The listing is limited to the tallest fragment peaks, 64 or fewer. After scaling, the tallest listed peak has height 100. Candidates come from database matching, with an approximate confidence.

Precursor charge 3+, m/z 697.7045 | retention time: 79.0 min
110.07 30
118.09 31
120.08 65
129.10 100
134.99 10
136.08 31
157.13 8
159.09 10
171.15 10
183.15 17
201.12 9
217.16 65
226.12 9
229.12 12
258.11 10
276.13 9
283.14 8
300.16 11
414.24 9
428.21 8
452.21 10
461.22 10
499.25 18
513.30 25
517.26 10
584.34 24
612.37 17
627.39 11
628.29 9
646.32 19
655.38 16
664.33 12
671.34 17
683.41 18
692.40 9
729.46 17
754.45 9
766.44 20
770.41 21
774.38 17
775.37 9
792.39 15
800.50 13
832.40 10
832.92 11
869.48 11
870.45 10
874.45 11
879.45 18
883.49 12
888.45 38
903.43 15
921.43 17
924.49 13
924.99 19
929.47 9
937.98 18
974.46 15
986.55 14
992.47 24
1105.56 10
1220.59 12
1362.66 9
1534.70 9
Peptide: ESKTAFQEALDAAGDKLVVV
Confidence in the match: almost certain
Other contenders: none
Modifications: none
Chemical formula: C92H151N23O32
Theoretical neutral mass: 2090.0895 Da
Error: +1.0 ppm
Intensity explained: 53%
Backbone bonds with an ion: 13 of 19
Organism: Homo sapiens
Precursor neutral mass: 2090.092 Da
Order not shown by the fragments: E1-A5, G14-D15, K16-L17
Peak labels:
110.07 30 unknown
118.09 31 y1
120.08 65 Imm-F
129.10 100 unknown
134.99 10 unknown
136.08 31 unknown
157.13 8 unknown
159.09 10 unknown
171.15 10 unknown
183.15 17 unknown
201.12 9 internal LD-CO
217.16 65 y2
226.12 9 unknown
229.12 12 internal LD
258.11 10 internal QE
276.13 9 internal FQ
283.14 8 unknown
300.16 11 internal ALD
414.24 9 internal GDKL
428.21 8 b4-H2O
452.21 10 b8-H2O(2+)
461.22 10 b8(2+)
499.25 18 b5-H2O
513.30 25 unknown
517.26 10 b5
584.34 24 unknown
612.37 17 unknown
627.39 11 unknown
628.29 9 unknown
646.32 19 b12(2+)
655.38 16 unknown
664.33 12 b6
671.34 17 unknown
683.41 18 unknown
692.40 9 unknown
729.46 17 y7
754.45 9 unknown
766.44 20 unknown
770.41 21 unknown
774.38 17 b7-H2O
775.37 9 b7-NH3
792.39 15 b7
800.50 13 y8
832.40 10 unknown
832.92 11 unknown
869.48 11 unknown
870.45 10 unknown
874.45 11 unknown
879.45 18 b17-H2O(2+)
883.49 12 unknown
888.45 38 b17(2+)
903.43 15 b8-H2O
921.43 17 b8
924.49 13 unknown
924.99 19 unknown
929.47 9 b18-NH3(2+)
937.98 18 b18(2+)
974.46 15 b9-H2O
986.55 14 y10
992.47 24 b9
1105.56 10 b10
1220.59 12 b11
1362.66 9 b13
1534.70 9 b15

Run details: Species in the dataset: Escherichia coli and Homo sapiens. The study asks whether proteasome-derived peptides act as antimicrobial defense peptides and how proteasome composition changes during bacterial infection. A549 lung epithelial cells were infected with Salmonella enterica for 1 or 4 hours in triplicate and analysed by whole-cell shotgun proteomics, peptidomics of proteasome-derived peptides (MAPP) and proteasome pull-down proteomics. Experimental condition: strain: A549; material: cells. No digest: the peptides were measured without adding a protease. Instrument = Orbitrap Exploris 480; fragmentation = HCD.